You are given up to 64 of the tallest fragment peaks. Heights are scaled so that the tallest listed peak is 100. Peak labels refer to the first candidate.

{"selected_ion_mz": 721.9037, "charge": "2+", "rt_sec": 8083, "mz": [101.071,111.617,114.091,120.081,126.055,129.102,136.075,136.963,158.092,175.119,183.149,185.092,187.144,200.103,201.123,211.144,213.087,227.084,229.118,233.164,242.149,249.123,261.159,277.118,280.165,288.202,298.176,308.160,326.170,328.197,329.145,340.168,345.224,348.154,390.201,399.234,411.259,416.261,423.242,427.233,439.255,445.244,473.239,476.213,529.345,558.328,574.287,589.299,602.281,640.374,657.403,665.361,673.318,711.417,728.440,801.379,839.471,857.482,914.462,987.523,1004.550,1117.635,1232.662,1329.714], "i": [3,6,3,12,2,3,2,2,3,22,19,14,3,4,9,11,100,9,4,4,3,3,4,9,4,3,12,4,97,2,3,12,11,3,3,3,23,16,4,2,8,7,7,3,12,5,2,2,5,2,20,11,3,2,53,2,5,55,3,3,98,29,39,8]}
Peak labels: y1 +R = 175.119 | y2 +L = 288.202 | y3 +G = 345.224 | y4 +A = 416.261 | y5 +I = 529.345 | y6 +Q = 657.403 | y7 +A = 728.440 | y8 +E = 857.482 | y9 +F = 1004.550 | y10 +I = 1117.635 | y11 +D = 1232.662 | y12 +P = 1329.714 | y12(2+) = 665.361 | b2 +LP = 211.144 | b3 +D = 326.170 | b4 +I = 439.255 | b8 = 914.462 | y1-NH3 = 158.092 | y3-NH3 = 328.197 | y4-NH3 = 399.234 | y6-NH3 = 640.374 | y7-NH3 = 711.417 | y8-H2O = 839.471 | y9-NH3 = 987.523 | b3-H2O = 308.160 | a2 = 183.149 | a3 = 298.176 | a4 = 411.259 | PD-CO internal = 185.092 | AQ internal = 200.103 | DI-CO internal = 201.123 | PD internal = 213.087 | DI internal = 229.118 | IF-CO internal = 233.164 | QI internal = 242.149 | FE-CO internal = 249.123 | IF internal = 261.159 | FE internal = 277.118 | EAQ internal = 329.145 | FEA internal = 348.154 | IFE internal = 390.201 | PDIF internal = 473.239 | FEAQ internal = 476.213 | PDIFE internal = 602.281 | PDIFEA internal = 673.318 | immonium Q = 101.071 | immonium F = 120.081
Top hit: LPDIFEAQIAGLR - 99%
Modifications: none
Chemical formula: C66H107N17O19
Theoretical neutral mass: 1441.7929 Da
Error: -0.0 ppm
Explained intensity: 92%
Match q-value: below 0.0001
Protein: Keratin, type II cytoskeletal 7 (KRT7, P08729)
Protein positions: 137-149
Organism: Homo sapiens
Order not shown by the fragments: none

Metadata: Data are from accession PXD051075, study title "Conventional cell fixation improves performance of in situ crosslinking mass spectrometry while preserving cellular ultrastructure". Species listed for the study: Escherichia coli and Homo sapiens. Recorded for this sample: strain: A549; material: cells; treatment: 4% formaldehyde fixation + 0.1% Triton X-100 permeabilization; dose: 1 mM labeling reagent; time: 30 min labeling; medium: Ham's F-12K with 10% FBS. Proteins were proteolysed with trypsin. Fragmentation by HCD; spectra measured on Orbitrap Eclipse.